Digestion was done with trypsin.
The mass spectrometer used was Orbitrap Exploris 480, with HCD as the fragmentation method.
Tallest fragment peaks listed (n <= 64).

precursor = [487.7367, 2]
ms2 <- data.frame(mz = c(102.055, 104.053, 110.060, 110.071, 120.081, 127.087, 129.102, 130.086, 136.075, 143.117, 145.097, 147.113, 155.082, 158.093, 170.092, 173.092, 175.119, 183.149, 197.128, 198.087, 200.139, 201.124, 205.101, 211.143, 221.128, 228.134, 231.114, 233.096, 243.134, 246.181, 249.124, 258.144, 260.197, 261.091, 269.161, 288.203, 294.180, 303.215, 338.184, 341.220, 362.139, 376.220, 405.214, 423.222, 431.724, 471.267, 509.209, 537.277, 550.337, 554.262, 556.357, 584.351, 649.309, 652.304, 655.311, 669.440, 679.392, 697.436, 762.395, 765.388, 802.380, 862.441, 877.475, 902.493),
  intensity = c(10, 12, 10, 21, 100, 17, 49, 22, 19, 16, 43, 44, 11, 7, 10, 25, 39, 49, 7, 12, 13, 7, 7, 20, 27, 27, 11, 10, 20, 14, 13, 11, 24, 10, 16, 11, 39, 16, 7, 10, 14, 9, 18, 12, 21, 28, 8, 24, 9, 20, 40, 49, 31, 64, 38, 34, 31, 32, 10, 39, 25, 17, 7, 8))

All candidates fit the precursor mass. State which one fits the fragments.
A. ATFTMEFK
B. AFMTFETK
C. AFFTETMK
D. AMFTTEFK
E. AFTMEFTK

Answer A: ATFTMEFK.

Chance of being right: 99%
Assigned peaks:
ion	m/z
imm F	120.08
y1-H2O	129.10
y1	147.11
a2	145.10
y2	294.18
y5	655.31
b2	173.09
y6	802.38
y1-NH3	130.09
y4	554.26
y3-H2O	405.21
int TME	362.14
y3	423.22
imm M	104.05
b2-H2O	155.08
imm E	102.06
int FTME	509.21
Probably mixed in: RGLSGLLLGSETQK (3+, m/z 486.95): y3 376.22, b5 471.27, b6 584.35, y6 649.31, b7 697.44, y7 762.40